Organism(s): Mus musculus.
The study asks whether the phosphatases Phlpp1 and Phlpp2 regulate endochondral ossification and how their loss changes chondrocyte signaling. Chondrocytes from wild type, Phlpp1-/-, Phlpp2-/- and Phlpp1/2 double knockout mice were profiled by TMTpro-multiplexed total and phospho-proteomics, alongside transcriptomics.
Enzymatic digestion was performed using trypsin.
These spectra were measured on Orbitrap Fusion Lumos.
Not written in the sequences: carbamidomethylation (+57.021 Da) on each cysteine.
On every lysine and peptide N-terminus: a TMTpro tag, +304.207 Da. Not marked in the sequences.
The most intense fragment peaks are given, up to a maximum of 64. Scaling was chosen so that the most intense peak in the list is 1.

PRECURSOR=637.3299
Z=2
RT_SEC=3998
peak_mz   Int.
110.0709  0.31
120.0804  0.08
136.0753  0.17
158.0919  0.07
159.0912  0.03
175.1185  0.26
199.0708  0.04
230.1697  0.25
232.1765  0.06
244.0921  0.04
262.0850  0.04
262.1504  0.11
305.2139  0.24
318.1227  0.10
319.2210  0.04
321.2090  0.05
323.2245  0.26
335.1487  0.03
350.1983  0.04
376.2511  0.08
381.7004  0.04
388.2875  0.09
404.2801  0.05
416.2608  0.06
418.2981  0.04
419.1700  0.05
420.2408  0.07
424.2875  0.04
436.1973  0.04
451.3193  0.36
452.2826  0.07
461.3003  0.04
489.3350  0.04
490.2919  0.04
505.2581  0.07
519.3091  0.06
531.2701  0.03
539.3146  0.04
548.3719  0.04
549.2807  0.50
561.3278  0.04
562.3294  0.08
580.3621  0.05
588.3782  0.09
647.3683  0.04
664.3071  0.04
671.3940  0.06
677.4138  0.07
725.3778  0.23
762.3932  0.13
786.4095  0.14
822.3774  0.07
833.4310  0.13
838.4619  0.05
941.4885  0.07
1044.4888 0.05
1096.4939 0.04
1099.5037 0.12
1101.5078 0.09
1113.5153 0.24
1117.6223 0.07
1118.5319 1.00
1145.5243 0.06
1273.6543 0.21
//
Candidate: FSADLTCR
Chance of being right: 99%
Mods: only the fixed ones | Error: -0.4 ppm | Share of listed intensity explained: 30% | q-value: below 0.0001
Fragment ions:
  175.12 y1
  335.15 y2
  436.20 y3
  549.28 y4
  664.31 y5
  822.38 y7
  452.28 b1
  539.31 b2
  725.38 b4
  838.46 b5
  158.09 y1-NH3
  318.12 y2-NH3
  419.17 y3-NH3
  531.27 y4-H2O
  424.29 a1
  1273.65 p
  120.08 immonium F
  305.21 tag ion
Probably mixed in: DVQDAIAQSPEK (3+), giving y1 451.32, b2 519.31, y2 580.36, b3 647.37, y3 677.41, b4 762.39, b5 833.43